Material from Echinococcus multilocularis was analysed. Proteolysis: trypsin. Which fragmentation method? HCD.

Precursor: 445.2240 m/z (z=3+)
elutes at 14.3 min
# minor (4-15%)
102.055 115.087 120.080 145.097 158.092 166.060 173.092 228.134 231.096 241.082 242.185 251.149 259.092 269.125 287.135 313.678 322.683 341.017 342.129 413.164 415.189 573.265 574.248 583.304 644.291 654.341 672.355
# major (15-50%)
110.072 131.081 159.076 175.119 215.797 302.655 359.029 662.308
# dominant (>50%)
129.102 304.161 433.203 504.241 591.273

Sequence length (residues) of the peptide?
The peptide has 12 residues.

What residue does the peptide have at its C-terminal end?
Arginine (R)

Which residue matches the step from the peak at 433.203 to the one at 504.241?
The gap amounts to 71.038; the matching residue is alanine (A) at residue mass 71.037.

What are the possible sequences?
1. LKEETAASAEER, good

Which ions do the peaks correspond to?
ion	m/z
imm(E)	102.055
internal-AS-CO	131.081
internal-TA-CO	145.097
y_1-NH3	158.092
internal-AS	159.076
internal-TA	173.092
y_1	175.119
internal-ET	231.096
internal-EE-H2O	241.082
b_2	242.185
internal-EE	259.092
y_2-NH3	287.135
y_2	304.161
y_3-H2O	415.189
y_3	433.203
y_4	504.241
y_5-H2O	573.265
y_5-NH3	574.248
b_5-H2O	583.304
y_5	591.273
b_6-H2O	654.341
y_6	662.308
b_6	672.355

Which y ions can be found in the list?
y1, y2, y3, y4, y5 and y6.